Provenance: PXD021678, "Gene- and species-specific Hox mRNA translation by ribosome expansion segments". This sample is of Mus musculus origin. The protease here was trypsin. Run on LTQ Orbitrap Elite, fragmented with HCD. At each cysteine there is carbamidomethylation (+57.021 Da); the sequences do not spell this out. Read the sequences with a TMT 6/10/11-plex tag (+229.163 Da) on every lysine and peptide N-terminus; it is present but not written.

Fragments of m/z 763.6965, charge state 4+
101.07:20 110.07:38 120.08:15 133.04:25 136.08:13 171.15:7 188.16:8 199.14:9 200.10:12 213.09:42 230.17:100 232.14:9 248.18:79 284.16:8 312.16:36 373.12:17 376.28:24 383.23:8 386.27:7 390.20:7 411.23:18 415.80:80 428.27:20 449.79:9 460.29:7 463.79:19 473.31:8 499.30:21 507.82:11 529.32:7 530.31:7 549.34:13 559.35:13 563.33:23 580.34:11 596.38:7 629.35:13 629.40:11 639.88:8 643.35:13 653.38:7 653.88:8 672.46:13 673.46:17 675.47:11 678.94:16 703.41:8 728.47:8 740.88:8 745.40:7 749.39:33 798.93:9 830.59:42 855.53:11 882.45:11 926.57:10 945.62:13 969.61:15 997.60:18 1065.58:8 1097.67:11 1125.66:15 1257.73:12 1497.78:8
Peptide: RVQIEAAQCPDVVVAQIDPKK, 99%
Mods: only the fixed ones
Elemental formula: C126[13C]12H234N33[15N]3O38S
Explained intensity: 59%
Bond coverage: 12 of 20
Protein match: Gem-associated protein 2 (Gemin2, Q9CQQ4)
Position in protein: 44-64
Species: Mus musculus
Precursor neutral mass: 3050.757 Da
Residues the ladder does not order: R1-E5, P10-D11, A15-I17, P19-K20
Fragment assignments: 376.28 -> y1 | 830.59 -> y3 | 415.80 -> y3^2 | 945.62 -> y4 | 473.31 -> y4^2 | 629.40 -> y7^2 | 678.94 -> y8^2 | 728.47 -> y9^2 | 855.53 -> b5 | 428.27 -> b5^2 | 926.57 -> b6 | 463.79 -> b6^2 | 997.60 -> b7 | 499.30 -> b7^2 | 1125.66 -> b8 | 563.33 -> b8^2 | 643.35 -> b9^2 | 1497.78 -> b11 | 749.39 -> b11^2 | 798.93 -> b12^2 | 596.38 -> b3-17 | 740.88 -> b11-17^2 | 969.61 -> a7 | 1097.67 -> a8 | 312.16 -> int. PDV | 373.12 -> int. CPD | 411.23 -> int. PDVV | 101.07 -> immonium Q | 133.04 -> immonium C(cam) | 230.17 -> whole tag